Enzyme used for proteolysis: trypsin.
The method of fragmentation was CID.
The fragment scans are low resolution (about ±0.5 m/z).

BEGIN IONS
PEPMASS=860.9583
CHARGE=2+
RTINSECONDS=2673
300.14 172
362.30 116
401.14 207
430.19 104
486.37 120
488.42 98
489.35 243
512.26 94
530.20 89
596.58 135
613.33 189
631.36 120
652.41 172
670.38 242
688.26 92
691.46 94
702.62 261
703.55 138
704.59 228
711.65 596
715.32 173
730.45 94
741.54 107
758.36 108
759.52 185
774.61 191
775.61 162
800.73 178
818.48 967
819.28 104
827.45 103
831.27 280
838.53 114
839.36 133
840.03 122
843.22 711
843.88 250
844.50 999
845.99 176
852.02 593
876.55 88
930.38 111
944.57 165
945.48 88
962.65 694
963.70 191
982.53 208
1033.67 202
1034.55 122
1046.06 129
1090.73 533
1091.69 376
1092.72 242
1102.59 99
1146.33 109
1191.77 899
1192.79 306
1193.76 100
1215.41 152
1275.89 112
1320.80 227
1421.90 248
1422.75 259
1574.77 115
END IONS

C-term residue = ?
Lysine [K].

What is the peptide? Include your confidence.
[Carbamidomethyl]-IETETGASTATISRVK
Estimated confidence: 0.85

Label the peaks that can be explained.
b2 at 300.14, b3 at 401.14, y4 at 489.35, b4-H2O at 512.26, b4 at 530.20, y12 2+ at 596.58, b5-H2O at 613.33, b5 at 631.36, b6-H2O at 670.38, b6 at 688.26, y6 at 703.55, y14 2+ at 711.65, b7 at 759.52, y7 at 774.61, a8 at 818.48, parent-H2O 2+ at 852.02, y9 at 962.65, y9 iso1 at 963.70, y10 at 1033.67, y10 iso1 at 1034.55, y11 at 1090.73, y11 iso1 at 1091.69, y12 at 1191.77, y12 iso1 at 1192.79, y13 at 1320.80, y14 at 1421.90, y14 iso1 at 1422.75, b15 at 1574.77

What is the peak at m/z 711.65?
It is y14 2+ at m/z 711.65: the last 14 residues (TETGASTATISRVK), charge 2+.

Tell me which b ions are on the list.
b2, b3, b4, b5, b6, b7 and b15.

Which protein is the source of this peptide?
Uncharacterized protein YerC (yerC, Q7BVT7), residues 62 to 77.

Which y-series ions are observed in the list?
y4, y6, y7, y9, y10, y11, y12, y13 and y14.